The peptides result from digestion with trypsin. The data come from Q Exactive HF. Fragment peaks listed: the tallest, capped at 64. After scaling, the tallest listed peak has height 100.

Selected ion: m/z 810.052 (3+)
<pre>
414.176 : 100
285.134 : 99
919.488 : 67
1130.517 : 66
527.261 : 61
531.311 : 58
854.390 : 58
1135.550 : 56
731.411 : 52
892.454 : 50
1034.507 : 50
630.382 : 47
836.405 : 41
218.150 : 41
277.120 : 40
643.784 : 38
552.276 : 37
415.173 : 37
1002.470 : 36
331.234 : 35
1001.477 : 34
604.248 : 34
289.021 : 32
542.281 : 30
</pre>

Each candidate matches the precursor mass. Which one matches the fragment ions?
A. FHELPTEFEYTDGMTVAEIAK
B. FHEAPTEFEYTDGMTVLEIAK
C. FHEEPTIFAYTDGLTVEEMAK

The answer is A. Matches among the b and y ions: 12 for A, 4 for B and 5 for C.

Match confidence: very strong, 99%
Identified fragments: 218.15: y2, 331.23: y3, 531.31: y5, 630.38: y6, 919.49: y9, 1034.51: y10, 1135.55: y11, 285.13: b2, 414.18: b3, 527.26: b4, 1001.48: b8, 1130.52: b9, 277.12: int EF